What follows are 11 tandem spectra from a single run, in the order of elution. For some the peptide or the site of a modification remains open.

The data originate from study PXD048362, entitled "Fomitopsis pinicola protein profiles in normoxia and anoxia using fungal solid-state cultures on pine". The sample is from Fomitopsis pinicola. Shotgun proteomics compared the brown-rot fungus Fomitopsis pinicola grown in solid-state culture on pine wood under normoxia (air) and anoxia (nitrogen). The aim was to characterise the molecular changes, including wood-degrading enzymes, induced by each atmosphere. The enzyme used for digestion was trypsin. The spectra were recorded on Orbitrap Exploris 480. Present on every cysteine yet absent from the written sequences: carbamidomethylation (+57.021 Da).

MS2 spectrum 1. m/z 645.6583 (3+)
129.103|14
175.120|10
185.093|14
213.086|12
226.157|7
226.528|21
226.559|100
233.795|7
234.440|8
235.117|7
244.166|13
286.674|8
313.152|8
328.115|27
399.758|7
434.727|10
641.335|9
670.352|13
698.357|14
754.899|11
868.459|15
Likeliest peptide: DPDVLFKDHPTASGPNPK [90%]
Error: -0.2 ppm
Marked peaks:
  244.166 y2 +PK
  670.352 y7
  868.459 y9 +PT
  434.727 y9^2+
  698.357 y13^2+
  754.899 y14^2+ +L
  213.086 b2 +DP
  328.115 b3 +D
  129.103 y1-18
  226.157 y2-18
  185.093 a2
  313.152 internal-ASGP

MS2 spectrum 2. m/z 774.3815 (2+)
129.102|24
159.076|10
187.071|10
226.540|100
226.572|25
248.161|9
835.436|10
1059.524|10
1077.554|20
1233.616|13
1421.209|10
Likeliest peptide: DAQGVELQDSTGVTK [90%]
Error: +0.6 ppm
Marked peaks:
  248.161 y2 +TK
  1077.554 y10
  1233.616 y12 +GV
  187.071 b2 +DA
  129.102 y1-18
  1059.524 y10-18
  159.076 a2

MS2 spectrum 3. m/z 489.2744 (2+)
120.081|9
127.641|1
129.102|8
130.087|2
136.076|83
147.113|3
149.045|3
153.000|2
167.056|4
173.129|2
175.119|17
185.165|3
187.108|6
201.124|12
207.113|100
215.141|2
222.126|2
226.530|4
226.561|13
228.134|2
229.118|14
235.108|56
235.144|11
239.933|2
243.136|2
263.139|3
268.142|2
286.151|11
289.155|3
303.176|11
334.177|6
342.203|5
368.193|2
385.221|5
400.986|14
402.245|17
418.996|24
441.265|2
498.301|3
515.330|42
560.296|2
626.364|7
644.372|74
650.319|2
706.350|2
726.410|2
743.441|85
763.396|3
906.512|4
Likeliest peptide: AYVELVQR [99%]
Error: +0.1 ppm
Marked peaks:
  175.119 y1 +R
  303.176 y2 +Q
  402.245 y3 +V
  515.330 y4 +L
  644.372 y5 +E
  743.441 y6 +V
  906.512 y7 +Y
  235.108 b2 +AY
  334.177 b3 +V
  286.151 y2-17
  385.221 y3-17
  498.301 y4-17
  626.364 y5-18
  726.410 y6-17
  207.113 a2
  201.124 internal-VE-28
  228.134 internal-VQ
  229.118 internal-VE
  235.144 internal-YV-28
  263.139 internal-YV
  342.203 internal-VEL
  136.076 imm Y

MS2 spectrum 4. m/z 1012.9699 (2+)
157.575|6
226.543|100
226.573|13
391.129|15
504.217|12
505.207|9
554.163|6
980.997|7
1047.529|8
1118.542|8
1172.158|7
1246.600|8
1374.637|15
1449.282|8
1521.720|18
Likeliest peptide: (ac)-SM(ox)NIFGAQATEEKAENAR [90%]
Error: -0.8 ppm
Marked peaks:
  1118.542 y10
  1246.600 y11 +Q
  1374.637 y13 +GA
  1521.720 y14 +F
  391.129 b3 +(ac)-SM(ox)N
  504.217 b4 +I

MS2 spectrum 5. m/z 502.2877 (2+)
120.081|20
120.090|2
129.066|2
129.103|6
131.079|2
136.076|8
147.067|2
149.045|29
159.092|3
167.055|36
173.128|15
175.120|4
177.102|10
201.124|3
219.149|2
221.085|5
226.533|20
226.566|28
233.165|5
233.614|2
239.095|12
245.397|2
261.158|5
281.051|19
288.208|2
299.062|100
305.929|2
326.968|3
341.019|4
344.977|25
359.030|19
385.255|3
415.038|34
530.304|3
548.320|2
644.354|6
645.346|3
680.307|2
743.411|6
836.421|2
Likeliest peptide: LFVNLQGGR [90%]
Error: -0.2 ppm
Marked peaks:
  175.120 y1 +R
  530.304 y5
  644.354 y6 +N
  743.411 y7 +V
  261.158 b2 +LF
  233.165 a2
  120.081 imm F

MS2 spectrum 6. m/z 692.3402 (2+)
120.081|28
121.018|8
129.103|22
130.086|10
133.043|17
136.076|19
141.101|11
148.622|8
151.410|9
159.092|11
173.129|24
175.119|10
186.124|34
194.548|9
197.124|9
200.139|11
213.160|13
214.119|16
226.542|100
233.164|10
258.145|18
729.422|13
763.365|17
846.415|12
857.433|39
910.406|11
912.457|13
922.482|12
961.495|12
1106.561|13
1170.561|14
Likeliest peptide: NVFLM(ox)EATWTR [90%]
Error: +0.4 ppm
Marked peaks:
  175.119 y1 +R
  910.406 y7
  1170.561 y9 +FL
  214.119 b2 +NV
  846.415 y7-64
  1106.561 y9-64
  186.124 a2
  120.081 imm F
  159.092 imm W

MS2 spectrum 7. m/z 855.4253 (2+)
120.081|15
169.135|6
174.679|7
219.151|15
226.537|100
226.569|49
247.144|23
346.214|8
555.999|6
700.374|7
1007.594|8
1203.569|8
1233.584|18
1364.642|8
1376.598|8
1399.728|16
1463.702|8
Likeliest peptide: FVVMTDSELSELSPR [60%]
Marked peaks:
  1233.584 y11
  1364.642 y12 +M
  1463.702 y13 +V
  247.144 b2 +FV
  346.214 b3 +V
  219.151 a2
  120.081 imm F

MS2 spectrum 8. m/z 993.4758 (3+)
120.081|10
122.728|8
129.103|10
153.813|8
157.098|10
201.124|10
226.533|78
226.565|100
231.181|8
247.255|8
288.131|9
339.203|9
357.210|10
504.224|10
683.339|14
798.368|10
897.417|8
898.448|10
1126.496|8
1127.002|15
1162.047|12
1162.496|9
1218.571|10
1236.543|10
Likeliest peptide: GVVTWLASDASTFCTGSDIIVDGGHRAW [90%]
Error: +0.9 ppm
Marked peaks:
  683.339 y6
  798.368 y7 +D
  897.417 y8 +V
  1126.496 y21^2+
  1162.047 y22^2+ +A
  1218.571 y23^2+ +L
  157.098 b2 +GV
  357.210 b4 +VT
  339.203 b4-18
  129.103 a2
  120.081 imm F
  1127.002 y21^2+ 13C

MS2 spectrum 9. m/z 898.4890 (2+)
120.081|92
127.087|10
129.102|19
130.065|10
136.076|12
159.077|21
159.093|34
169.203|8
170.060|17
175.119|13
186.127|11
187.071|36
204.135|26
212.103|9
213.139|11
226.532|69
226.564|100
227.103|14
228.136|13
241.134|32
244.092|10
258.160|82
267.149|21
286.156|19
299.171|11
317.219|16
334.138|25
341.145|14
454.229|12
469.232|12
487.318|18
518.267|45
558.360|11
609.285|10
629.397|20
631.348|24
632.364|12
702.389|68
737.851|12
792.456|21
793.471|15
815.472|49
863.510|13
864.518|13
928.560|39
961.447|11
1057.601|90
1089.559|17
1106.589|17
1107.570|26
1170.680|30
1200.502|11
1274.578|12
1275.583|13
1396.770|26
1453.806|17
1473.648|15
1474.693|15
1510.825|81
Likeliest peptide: WVGGPEIELIAIATNGR [99%]
Error: +0.3 ppm
Marked peaks:
  175.119 y1 +R
  518.267 y5
  631.348 y6 +I
  702.389 y7 +A
  815.472 y8 +I
  928.560 y9 +L
  1057.601 y10 +E
  1170.680 y11 +I
  1396.770 y13 +PE
  1453.806 y14 +G
  1510.825 y15 +G
  286.156 b2 +WV
  258.160 a2
  212.103 internal-GGP
  227.103 internal-PE
  341.145 internal-GGPE
  469.232 internal-PEIE
  159.093 imm W
Further peaks fit a co-eluting peptide: GEFFQEASHLQQAINEAYAAGLIGK, charge 3, m/z 898.12; its peaks: b2 187.071, y2 204.135, y3 317.219, b3 334.138, y6 558.360, y7 629.397, y8 792.456, y11 1106.589, b11 1274.578

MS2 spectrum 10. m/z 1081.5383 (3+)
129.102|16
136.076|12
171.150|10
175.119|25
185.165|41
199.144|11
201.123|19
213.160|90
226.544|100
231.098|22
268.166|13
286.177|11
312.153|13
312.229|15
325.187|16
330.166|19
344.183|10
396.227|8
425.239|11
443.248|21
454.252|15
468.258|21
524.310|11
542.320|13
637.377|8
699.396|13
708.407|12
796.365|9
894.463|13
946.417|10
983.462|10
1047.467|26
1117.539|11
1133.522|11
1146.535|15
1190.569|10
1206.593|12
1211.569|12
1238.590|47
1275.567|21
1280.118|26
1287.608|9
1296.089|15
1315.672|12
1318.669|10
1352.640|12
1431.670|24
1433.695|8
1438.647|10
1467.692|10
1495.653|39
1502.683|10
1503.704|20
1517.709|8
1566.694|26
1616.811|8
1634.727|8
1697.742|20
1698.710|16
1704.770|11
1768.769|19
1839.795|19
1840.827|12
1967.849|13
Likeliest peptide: VVSIEGVPAYSYVDFIADTVSGNYLDHGVR [60%]
Marked peaks:
  175.119 y1 +R
  1117.539 y10
  1616.811 y15
  1280.118 y23^2+
  199.144 b2 +VV
  286.177 b3 +S
  268.166 b3-18
  171.150 a2
  136.076 imm Y

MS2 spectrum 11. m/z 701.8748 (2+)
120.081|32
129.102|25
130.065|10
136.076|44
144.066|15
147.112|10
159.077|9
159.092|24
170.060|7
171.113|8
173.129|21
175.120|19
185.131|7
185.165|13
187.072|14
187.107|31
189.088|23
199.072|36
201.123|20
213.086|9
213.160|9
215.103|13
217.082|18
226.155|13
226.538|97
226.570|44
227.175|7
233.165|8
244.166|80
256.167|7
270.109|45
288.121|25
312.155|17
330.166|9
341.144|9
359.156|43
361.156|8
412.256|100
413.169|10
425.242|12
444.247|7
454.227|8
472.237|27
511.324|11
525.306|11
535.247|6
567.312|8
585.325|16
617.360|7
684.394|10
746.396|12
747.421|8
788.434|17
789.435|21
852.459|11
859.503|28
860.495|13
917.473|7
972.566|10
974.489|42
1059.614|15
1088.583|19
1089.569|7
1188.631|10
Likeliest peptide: DVESILEELSIR [90%]
Error: -0.1 ppm
Marked peaks:
  175.120 y1 +R
  617.360 y5
  746.396 y6 +E
  859.503 y7 +L
  972.566 y8 +I
  1059.614 y9 +S
  1188.631 y10 +E
  215.103 b2 +DV
  413.169 b4-18
  187.107 a2